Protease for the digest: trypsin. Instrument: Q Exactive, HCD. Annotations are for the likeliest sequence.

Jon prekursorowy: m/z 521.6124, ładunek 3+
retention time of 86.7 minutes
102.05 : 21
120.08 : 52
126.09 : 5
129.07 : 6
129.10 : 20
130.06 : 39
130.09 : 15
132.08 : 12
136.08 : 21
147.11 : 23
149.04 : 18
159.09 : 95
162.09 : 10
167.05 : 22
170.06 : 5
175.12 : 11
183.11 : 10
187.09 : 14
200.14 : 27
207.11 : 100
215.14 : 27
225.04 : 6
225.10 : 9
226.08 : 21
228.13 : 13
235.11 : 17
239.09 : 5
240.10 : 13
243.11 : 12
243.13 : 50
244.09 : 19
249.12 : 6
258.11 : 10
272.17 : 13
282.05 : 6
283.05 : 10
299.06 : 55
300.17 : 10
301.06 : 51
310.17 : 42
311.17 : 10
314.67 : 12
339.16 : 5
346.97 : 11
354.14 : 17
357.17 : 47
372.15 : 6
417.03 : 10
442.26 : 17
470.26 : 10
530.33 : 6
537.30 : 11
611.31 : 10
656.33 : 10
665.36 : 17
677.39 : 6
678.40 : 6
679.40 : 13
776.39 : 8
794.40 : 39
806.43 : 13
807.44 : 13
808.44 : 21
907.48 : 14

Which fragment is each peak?
147.11 = y1+, 310.17 = y2+, 537.30 = y4+, 665.36 = y5+, 794.40 = y6+, 907.48 = y7+, 243.13 = b2+, 357.17 = b3+, 470.26 = b4+, 656.33 = b5+, 129.10 = y1-H2O+, 130.09 = y1-NH3+, 776.39 = y6-H2O+, 339.16 = b3-H2O+, 215.14 = a2+, 442.26 = a4+, 354.14 = internal EQN-H2O, 372.15 = internal EQN, 102.05 = E immonium, 136.08 = Y immonium, 159.09 = W immonium

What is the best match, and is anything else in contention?
IENIWLEQNIYK
Match confidence: 99%
Other candidates: none close